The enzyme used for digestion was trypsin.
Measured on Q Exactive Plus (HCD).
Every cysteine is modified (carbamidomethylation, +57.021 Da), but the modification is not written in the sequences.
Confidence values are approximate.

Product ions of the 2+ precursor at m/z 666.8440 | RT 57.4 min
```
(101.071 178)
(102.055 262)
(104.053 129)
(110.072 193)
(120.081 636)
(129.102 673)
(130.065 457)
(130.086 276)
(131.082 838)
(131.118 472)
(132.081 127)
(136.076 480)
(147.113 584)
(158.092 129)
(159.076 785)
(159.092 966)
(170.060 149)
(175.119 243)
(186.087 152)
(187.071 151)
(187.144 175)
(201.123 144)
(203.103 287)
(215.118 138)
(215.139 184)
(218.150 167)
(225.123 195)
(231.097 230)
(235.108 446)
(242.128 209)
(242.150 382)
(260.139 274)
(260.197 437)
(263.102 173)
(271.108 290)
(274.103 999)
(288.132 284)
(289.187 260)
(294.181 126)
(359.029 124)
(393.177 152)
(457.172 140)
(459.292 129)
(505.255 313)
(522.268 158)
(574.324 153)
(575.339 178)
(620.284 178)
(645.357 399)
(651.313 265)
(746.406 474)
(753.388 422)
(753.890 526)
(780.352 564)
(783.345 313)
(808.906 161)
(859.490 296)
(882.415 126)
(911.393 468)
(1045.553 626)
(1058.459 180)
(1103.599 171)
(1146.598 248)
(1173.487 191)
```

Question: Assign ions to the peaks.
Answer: 102.06 E immonium, 129.10 y1-H2O, 130.09 y1-NH3, 147.11 y1, 159.09 W immonium, 201.12 y2-NH3, 218.15 y2, 242.15 AVA internal, 260.14 a2, 288.13 b2, 289.19 y3, 459.29 y5, 574.32 y6, 645.36 y7, 746.41 y8, 859.49 y9, 1045.55 y11, 1146.60 y12

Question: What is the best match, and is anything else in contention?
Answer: WTGELTADAVAAK
Confidence in the match: firm, 99%
Other possibilities: none close
Looks chimeric with: NASGVCDEPGEVYDGCIR, 3+, precursor 666.62. Ions: 175.12 y1, 186.09 b2, 505.26 y4, 620.28 y5, 783.35 y6, 882.42 y7